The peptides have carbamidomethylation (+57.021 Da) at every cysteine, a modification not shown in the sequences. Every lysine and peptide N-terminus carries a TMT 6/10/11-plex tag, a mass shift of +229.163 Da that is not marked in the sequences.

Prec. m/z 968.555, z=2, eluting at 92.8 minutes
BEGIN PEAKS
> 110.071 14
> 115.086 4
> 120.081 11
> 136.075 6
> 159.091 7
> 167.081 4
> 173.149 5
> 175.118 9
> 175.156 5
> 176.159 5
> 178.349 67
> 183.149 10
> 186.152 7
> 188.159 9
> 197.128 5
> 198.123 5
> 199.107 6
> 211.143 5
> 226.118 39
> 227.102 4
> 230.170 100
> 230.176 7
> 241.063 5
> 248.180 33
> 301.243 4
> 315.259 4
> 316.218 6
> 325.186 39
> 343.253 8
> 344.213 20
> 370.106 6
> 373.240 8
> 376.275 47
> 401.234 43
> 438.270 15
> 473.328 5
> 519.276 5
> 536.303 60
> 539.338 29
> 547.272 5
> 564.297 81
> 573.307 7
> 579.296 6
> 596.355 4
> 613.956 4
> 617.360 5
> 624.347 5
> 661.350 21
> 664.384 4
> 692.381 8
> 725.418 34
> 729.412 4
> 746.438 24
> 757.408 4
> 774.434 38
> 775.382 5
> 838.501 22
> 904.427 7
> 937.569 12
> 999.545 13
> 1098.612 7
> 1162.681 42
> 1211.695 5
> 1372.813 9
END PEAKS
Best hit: NGYPIPQVLWYK
Match probability: 65%
Other candidates: NGYPIPQVIWYK (35%)
Neutral mass: 1935.095 Da
Peak identities, assuming the first: 136.075 [Y immonium], 159.091 [W immonium], 183.149 [int. PI-CO], 198.123 [int. PQ-CO], 211.143 [int. PI], 226.118 [int. PQ], 230.170 [intact tag], 316.218 [a1], 325.186 [int. PQV], 344.213 [b1], 373.240 [a2], 376.275 [y1], 401.234 [b2], 438.270 [int. IPQV], 536.303 [a3], 539.338 [y2], 547.272 [b3-NH3], 564.297 [b3], 624.347 [int. PQVLW], 661.350 [b4], 725.418 [y3], 746.438 [a5], 757.408 [b5-NH3], 774.434 [b5], 838.501 [y4], 937.569 [y5], 999.545 [b7], 1098.612 [b8], 1162.681 [y7], 1211.695 [b9], 1372.813 [y9]

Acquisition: Organisms in this study: Homo sapiens and Mus musculus. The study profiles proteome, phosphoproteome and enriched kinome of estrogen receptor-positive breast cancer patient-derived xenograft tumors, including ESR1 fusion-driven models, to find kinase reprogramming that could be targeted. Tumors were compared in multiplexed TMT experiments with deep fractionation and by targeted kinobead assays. Conditions of this sample: material: patient-derived xenograft tumor; clinical group: ER-positive breast cancer; fraction: 05. The proteins underwent trypsin digestion. The spectra come from LTQ Orbitrap, and fragmentation was by HCD.